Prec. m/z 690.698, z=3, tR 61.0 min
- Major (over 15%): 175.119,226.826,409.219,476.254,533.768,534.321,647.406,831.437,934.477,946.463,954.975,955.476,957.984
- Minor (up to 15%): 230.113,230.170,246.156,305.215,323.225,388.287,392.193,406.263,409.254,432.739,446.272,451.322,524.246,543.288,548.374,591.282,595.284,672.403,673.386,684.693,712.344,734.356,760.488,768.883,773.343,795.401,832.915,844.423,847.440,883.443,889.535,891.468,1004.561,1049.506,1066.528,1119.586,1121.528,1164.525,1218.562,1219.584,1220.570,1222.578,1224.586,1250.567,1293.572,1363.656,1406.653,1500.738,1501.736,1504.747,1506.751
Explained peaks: 175.12 y1, 246.16 y2, 409.22 y3, 524.25 y4, 595.28 y5, 432.74 y7++, 476.25 y8++, 1066.53 y9, 533.77 y9++, 591.28 y10++, 712.34 y12++, 768.88 y13++, 832.92 y14++, 406.26 b1, 534.32 b2, 647.41 b3, 760.49 b4, 889.54 b5, 1004.56 b6, 1119.59 b7, 831.44 b12++, 392.19 y3-NH3, 734.36 y6-NH3, 847.44 y7-NH3, 934.48 y8-NH3, 1049.51 y9-NH3, 1164.53 y10-NH3, 1293.57 y11-NH3, 1406.65 y12-NH3, 684.69 prec-H2O+++, 305.22 cleaved tag
Possible identities: {"[TMTpro]-TQLLEDDSLRADYAR": "99%"}
PTMs: a TMTpro tag on the N-terminus | Calculated monoisotopic mass: 2069.0714 Da | Matched intensity: 57% | Backbone bonds with an ion: 13 of 14 | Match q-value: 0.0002 | Protein's organism: Bdellovibrio bacteriovorus | Neutral mass: 2069.072 Da | Residues the ladder does not order: L9-R10

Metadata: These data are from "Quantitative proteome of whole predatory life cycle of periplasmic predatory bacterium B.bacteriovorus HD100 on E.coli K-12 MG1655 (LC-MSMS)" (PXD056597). Sample organism: Bdellovibrio bacteriovorus HD100. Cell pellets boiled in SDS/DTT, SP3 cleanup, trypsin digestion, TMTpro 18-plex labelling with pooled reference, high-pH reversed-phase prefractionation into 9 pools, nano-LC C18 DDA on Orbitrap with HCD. Conditions of this sample: strain: HD100 and K-12 MG1655; material: cell pellet; genotype: wild type; medium: Ca/HEPES buffer. Protein digestion was performed with trypsin. Recorded on Orbitrap Fusion Lumos.